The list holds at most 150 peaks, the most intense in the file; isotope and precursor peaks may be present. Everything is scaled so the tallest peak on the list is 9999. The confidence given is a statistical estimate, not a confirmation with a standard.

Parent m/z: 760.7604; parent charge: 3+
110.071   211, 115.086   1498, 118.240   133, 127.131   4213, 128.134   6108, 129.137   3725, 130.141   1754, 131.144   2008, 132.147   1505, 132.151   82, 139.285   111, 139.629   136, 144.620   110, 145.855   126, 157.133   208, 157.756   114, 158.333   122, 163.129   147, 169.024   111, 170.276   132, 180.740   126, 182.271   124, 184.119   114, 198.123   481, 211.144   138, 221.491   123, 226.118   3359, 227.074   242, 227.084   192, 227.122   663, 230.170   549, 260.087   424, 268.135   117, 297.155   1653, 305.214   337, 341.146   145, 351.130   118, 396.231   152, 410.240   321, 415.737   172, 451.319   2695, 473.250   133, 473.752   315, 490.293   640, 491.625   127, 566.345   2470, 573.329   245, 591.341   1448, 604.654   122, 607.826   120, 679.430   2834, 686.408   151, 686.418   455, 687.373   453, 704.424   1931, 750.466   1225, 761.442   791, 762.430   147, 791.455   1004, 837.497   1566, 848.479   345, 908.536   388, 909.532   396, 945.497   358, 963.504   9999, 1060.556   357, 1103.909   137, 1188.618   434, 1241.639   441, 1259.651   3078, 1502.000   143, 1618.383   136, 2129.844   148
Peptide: (tmtpro)-GGATISGDPQALASALDK(tmtpro)
Match confidence: 99%
Intensity explained: 88% | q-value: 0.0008 | Neutral mass: 2279.259 Da | Order not shown by the fragments: G1-A3
Ion assignments: reporter ion 127.131, reporter ion 128.134, reporter ion 129.137, reporter ion 130.141, reporter ion 131.144, reporter ion 132.147, reporter ion 132.151, int. PQ-CO 198.123, int. PQ 226.118, int. PQ 13C 227.122, int. SGD 260.087, int. PQA 297.155, cleaved tag 305.214, int. DPQ 341.146, int. PQAL 410.240, y1 451.319, b3 490.293, y2 566.345, b4-H2O 573.329, b4 591.341, y3 679.430, b5-H2O 686.418, b5 704.424, y4 750.466, b6 791.455, y5 837.497, b7 848.479, y6 908.536, y6 13C 909.532, b8-H2O 945.497, b8 963.504, b9 1060.556, b10 1188.618, b11-H2O 1241.639, b11 1259.651

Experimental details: Proteolytic enzyme: trypsin. Recorded on Orbitrap Exploris 480. The peak lists were processed by MaxQuant, which moves fragments of known charge to their 1+ m/z.